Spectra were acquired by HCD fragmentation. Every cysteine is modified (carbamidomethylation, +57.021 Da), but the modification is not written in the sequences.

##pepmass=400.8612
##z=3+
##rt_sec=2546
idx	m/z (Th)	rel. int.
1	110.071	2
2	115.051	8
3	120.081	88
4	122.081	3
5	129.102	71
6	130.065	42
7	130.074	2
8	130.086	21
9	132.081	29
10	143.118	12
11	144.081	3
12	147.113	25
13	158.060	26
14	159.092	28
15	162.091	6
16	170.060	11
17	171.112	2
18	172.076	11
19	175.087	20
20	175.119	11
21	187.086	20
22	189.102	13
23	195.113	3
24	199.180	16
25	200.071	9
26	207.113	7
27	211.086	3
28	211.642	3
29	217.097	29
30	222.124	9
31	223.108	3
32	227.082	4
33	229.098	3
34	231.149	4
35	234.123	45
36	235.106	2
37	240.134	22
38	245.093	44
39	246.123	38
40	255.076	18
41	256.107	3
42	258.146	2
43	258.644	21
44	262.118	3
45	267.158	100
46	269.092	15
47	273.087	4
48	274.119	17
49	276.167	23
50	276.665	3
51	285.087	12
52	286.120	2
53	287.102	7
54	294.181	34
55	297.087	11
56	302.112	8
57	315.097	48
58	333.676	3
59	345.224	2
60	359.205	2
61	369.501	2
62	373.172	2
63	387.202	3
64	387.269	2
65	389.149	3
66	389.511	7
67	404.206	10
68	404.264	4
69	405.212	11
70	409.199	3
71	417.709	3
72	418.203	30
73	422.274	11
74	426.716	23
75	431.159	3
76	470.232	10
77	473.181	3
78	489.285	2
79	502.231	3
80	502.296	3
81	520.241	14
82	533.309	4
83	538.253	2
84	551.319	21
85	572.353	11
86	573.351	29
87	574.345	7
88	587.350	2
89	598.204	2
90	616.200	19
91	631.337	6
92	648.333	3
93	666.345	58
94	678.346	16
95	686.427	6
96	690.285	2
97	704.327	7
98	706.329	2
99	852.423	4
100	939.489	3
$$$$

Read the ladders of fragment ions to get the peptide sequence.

The 3+ precursor ion, m/z 400.8612, has neutral mass 1199.562 Da.

Reading from the C-terminal end, the y series starts at water plus a proton (19.018):
y1 147.113: +128.095 = K
y2 294.181: +147.068 = F
y3 422.274: +128.093 = K
y4 551.319: +129.045 = E
y5 666.345: +115.026 = D
y6 852.423: +186.078 = W
Gap between the last y ion and the whole peptide (MH+): 348.15 = an unread stretch

So far the sequence reads <gap 348.15>WDEKFK, with masses in place of the unread parts.

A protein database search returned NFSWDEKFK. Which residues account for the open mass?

Gap 348.15 -> NFS (348.143)
Its calculated mass is 1199.561 Da, and the precursor gives 1199.562.

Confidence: near certain
Marked peaks: Imm-F = 120.081, y1-H2O+ = 129.102, y1-NH3+ = 130.086, y1+ = 147.113, Imm-W = 159.092, int FS-CO = 207.113, y3++ = 211.642, int FS-H2O = 217.097, a2+ = 234.123, int FS = 235.106, int EK-H2O = 240.134, b2-NH3+ = 245.093, int SW-CO = 246.123, int SW-H2O = 256.107, int EK = 258.146, b2+ = 262.118, y4-H2O++ = 267.158, int SW = 274.119, y2+ = 294.181, int WD = 302.112, y5++ = 333.676, int DEK = 373.172, int EKF-H2O = 387.202, int SWD = 389.149, y3-H2O+ = 404.264, int EKF = 405.212, y6-H2O++ = 417.709, y6-NH3++ = 418.203, y3+ = 422.274, y6++ = 426.716, int WDE = 431.159, y7++ = 470.232, int DEKF = 520.241, y4-H2O+ = 533.309, y4+ = 551.319, y5-H2O+ = 648.333, y5+ = 666.345, y6+ = 852.423